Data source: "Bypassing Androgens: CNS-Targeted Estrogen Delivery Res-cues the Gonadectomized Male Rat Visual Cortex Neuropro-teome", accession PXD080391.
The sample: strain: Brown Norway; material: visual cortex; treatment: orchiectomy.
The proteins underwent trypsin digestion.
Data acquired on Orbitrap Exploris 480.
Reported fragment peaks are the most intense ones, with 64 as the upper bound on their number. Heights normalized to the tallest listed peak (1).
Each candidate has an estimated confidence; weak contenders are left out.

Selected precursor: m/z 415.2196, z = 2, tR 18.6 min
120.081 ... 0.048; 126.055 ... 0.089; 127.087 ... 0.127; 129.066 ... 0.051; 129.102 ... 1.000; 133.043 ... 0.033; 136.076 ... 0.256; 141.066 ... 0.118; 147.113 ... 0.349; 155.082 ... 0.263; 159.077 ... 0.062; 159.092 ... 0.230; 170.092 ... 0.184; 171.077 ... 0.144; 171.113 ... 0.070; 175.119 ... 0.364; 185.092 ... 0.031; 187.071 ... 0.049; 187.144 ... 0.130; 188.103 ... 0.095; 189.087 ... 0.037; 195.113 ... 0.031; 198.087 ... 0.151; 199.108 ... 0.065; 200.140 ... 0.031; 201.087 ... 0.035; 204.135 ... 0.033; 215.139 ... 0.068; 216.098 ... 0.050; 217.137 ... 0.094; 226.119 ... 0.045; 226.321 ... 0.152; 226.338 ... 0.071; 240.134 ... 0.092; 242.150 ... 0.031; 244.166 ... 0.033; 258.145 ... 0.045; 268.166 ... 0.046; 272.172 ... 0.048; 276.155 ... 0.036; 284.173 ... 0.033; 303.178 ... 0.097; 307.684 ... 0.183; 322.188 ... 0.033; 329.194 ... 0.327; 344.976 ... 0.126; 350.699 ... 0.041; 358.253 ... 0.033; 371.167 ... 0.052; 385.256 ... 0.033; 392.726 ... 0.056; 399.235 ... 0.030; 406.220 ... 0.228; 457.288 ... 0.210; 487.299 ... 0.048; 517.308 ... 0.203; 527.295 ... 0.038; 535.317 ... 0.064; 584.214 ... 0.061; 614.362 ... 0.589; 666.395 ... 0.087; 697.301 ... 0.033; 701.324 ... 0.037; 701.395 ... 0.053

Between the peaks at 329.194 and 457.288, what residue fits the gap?
A difference of 128.094 is observed; it matches lysine (K), residue mass 128.095.

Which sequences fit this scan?
EGWKGPR (99%)

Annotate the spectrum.
159.077,a2
159.092,imm. W
175.119,y1
187.071,b2
272.172,y2
322.188,y5²⁺
329.194,y3
350.699,y6²⁺
457.288,y4